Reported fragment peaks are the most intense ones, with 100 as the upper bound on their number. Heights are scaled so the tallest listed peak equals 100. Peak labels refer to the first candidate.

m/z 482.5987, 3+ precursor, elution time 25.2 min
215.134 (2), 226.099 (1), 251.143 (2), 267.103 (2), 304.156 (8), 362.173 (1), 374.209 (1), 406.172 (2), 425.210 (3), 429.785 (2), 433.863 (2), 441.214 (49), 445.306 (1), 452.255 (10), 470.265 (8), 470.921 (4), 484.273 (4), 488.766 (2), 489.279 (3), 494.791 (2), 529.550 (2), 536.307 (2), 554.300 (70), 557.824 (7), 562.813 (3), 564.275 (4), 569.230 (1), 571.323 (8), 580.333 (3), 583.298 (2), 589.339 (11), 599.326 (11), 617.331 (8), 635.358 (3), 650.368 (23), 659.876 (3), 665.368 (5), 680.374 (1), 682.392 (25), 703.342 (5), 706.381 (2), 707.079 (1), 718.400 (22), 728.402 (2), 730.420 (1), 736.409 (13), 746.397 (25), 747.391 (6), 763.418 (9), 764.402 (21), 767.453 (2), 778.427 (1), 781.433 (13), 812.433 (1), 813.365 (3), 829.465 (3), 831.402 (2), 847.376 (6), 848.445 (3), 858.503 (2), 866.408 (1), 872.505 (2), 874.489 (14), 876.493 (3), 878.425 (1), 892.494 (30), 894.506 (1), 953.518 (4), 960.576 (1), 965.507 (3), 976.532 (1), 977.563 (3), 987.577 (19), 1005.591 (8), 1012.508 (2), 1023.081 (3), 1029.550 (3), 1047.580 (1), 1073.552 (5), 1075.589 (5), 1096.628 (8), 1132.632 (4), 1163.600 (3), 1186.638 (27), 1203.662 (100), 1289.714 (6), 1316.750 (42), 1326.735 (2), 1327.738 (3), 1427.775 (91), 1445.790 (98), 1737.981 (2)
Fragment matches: 304.156 -> y2 +ER; 441.214 -> y3 +H; 554.300 -> y4 +L; 682.392 -> y5 +K; 829.465 -> y6 +F; 976.532 -> y7 +F; 488.766 -> y7(2+); 1132.632 -> y8 +R; 1203.662 -> y9 +A; 1316.750 -> y10 +I; 470.265 -> b4; 617.331 -> b5 +F; 764.402 -> b6 +F; 892.494 -> b7 +K; 1005.591 -> b8 +L; 665.368 -> y5-17; 812.433 -> y6-17; 557.824 -> y8-18(2+); 1186.638 -> y9-17; 650.368 -> y10-17(2+); 452.255 -> b4-18; 599.326 -> b5-18; 746.397 -> b6-18; 747.391 -> b6-17; 874.489 -> b7-18; 987.577 -> b8-18; 494.791 -> b8-17(2+); 562.813 -> b9-18(2+); 215.134 -> a2; 589.339 -> a5; 736.409 -> a6; 1445.790 -> p; 251.143 -> internal LH; 267.103 -> internal HE
Top hit: EIARFFKLHER (very strong)
Mods: none
Formula: C67H104N20O16
Precursor mass error: -13.6 ppm
Explained intensity: 70%
Bond coverage: 9 of 10
Protein match: Coronin-1C (CORO1C, Q9ULV4)
Protein positions: 331-341
Observed mass: 1444.774 Da
Order not fixed by the main ion series: E10-R11

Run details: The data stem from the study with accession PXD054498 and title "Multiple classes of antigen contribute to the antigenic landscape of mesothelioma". This sample is of Homo sapiens origin. Recorded for this sample: material: pleural effusion cells; clinical group: epithelioid malignant pleural mesothelioma; extract: HLA class I peptides (W6/32 immunoprecipitation). Sample preparation did not include digestion with a protease. The peptides were measured on Bruker Daltonics timsTOF series.